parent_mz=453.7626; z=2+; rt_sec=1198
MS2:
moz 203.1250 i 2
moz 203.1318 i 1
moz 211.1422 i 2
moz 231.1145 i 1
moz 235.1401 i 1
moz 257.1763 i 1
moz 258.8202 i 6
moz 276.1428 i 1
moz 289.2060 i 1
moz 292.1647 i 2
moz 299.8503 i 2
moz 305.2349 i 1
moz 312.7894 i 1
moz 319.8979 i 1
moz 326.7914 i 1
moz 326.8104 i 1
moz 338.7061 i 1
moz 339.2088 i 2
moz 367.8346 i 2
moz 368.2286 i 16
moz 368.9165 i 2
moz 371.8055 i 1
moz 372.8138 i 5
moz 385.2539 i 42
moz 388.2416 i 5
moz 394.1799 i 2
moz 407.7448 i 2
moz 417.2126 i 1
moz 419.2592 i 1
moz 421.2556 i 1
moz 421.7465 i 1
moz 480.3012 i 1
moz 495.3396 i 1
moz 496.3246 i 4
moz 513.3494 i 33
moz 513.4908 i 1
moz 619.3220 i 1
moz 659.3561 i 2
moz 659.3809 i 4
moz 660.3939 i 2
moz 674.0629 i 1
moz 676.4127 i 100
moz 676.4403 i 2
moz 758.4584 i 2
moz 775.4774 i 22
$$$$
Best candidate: MVYKPLR
Conf.: secure
Alternatives: none in contention
Precursor mass error: -5.6 ppm; Intensity explained: 83%; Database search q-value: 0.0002; Observed mass: 905.511 Da; Specificity: one end was not made by the enzyme
Annotated peaks:
mz,ion
676.4127,y(5)
385.2539,y(3)
513.3494,y(4)
775.4774,y(6)
368.2286,y(3)-NH3
388.2416,y(6)²⁺
496.3246,y(4)-NH3
659.3809,y(5)-NH3
758.4584,y(6)-NH3
394.1799,b(3)
292.1647,int(YK)
211.1422,int(PL)
257.1763,y(4)²⁺
619.3220,b(5)
495.3396,y(4)-H2O
231.1145,b(2)
338.7061,y(5)²⁺

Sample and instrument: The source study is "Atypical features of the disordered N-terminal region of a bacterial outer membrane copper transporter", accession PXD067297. The origin of the sample is Caulobacter vibrioides NA1000. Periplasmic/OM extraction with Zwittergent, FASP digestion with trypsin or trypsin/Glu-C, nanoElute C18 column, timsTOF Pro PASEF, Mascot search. Sample conditions: strain: NA1000; medium: PYE. The proteins were cleaved with trypsin. Source instrument: timsTOF Pro.